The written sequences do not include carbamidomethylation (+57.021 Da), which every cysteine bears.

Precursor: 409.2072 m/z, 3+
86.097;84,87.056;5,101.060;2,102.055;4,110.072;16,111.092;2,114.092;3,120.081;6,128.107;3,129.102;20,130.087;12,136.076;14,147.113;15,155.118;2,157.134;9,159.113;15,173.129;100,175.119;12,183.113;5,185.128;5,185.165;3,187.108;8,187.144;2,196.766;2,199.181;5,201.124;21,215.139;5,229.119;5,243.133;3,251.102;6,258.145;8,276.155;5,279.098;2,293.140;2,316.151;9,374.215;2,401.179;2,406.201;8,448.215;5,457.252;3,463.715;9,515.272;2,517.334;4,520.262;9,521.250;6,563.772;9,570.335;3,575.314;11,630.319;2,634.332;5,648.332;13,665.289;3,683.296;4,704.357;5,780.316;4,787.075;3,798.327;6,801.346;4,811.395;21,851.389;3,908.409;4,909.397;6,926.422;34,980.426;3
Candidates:
1. VSLDYSREEK (99%)
Modified residues: none; Calculated monoisotopic mass: 1224.5986 Da; Precursor error: +0.9 ppm; Backbone bonds with an ion: 7 of 9; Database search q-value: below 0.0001; Organism: Dicentrarchus labrax; Measured neutral mass: 1224.600 Da
Peak annotations: int. SL-CO 173.129; immonium L/I 86.097; y7 926.422; y6 811.395; int. SL 201.124; y1-H2O 129.102; y1 147.113; a2 159.113; immonium Y 136.076; y5 648.332; y1-NH3 130.087; y7++ 463.715; y8++ 520.262; y9++ 563.772; int. SLD 316.151; y6++ 406.201; y2-H2O 258.145; b2 187.108; int. YS 251.102; y7-NH3 909.397; int. SL-H2O 183.113; y2 276.155; int. LD 229.119; immonium E 102.055; y7-H2O 908.409; int. DY 279.098; y5-H2O 630.319

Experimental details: In terms of species, the sample is from Dicentrarchus labrax. Recorded for this sample: material: liver; time: 85 days of feeding. Proteolysis: trypsin. Mass spectrometer: Q Exactive.